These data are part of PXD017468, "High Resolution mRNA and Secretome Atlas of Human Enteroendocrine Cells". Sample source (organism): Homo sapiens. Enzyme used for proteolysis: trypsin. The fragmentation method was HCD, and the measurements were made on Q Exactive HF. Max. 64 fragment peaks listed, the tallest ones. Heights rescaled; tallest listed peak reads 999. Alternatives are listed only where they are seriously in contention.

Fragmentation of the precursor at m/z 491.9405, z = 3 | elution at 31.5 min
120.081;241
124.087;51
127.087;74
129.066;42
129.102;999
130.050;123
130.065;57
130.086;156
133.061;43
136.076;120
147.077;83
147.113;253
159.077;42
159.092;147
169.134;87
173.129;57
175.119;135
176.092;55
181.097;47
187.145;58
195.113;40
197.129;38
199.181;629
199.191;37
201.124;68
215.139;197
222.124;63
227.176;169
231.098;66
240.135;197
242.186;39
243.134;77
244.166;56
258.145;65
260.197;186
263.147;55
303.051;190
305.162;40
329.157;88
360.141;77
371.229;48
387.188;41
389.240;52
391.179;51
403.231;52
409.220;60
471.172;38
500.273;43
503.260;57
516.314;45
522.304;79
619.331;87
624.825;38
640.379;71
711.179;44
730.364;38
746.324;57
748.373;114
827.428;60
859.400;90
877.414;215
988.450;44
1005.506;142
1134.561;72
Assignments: y1 147.113, y2 260.197, y3 389.240, y5 619.331, y6 748.373, y7 877.414, y8 1005.506, y8^2+ 503.260, y9 1134.561, b2 227.176, y1-H2O 129.102, y1-NH3 130.086, y2-H2O 242.186, y3-H2O 371.229, y4-H2O 500.273, y6-H2O 730.364, y7-H2O 859.400, a2 199.181, internal EET 360.141, internal EKE 387.188
Peptide call: IILEKEETEELK (prob. 99%)
Theoretical neutral mass: 1472.7974 Da
Intensity explained: 51%
Measured neutral mass: 1472.800 Da
Peptide ends: one end was not made by the enzyme
Residues the ladder does not order: T8-E9